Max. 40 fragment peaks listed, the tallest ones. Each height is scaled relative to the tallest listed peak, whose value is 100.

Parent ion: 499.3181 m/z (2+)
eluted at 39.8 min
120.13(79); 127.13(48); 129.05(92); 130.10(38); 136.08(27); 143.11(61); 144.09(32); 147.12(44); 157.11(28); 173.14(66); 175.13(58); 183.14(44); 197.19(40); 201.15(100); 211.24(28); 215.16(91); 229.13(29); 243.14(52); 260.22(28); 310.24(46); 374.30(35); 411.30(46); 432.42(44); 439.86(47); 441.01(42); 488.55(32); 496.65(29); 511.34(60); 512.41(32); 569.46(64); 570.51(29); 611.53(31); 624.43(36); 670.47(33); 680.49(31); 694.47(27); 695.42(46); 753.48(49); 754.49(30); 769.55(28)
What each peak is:
ion	m/z
y1 +K	147.12
y2 +I	260.22
y5 +PLV	569.46
y6 +T	670.47
y7 +V	769.55
b2 +EV	229.13
y1-H2O	129.05
b2-H2O	211.24
b3-H2O	310.24
a2	201.15
y5 iso1	570.51
Sequence: EVVTPLVIK (99%)
PTMs: none; Elemental formula: C47H84N10O13; Mass error: -0.3 ppm; Cleavages seen: 5 of 8; Observed mass: 996.622 Da; Residues whose order the peaks leave open: E1-V2, P5-V7

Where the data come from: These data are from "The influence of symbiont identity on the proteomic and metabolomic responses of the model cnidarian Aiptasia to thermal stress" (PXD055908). Organism: Exaiptasia diaphana. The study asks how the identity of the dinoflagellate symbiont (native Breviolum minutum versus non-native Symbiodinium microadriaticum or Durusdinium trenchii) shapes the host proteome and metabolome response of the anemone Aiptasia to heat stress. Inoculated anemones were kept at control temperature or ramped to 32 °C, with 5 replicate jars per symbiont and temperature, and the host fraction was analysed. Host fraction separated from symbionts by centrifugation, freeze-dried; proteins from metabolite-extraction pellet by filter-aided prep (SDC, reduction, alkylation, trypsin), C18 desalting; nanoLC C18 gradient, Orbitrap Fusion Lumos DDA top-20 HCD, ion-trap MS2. Recorded for this sample: material: host tissue fraction (symbionts removed). Proteins were proteolysed with trypsin. Spectra were recorded on Orbitrap Fusion Lumos using HCD fragmentation. MS2 resolution: low (0.5 m/z tolerance).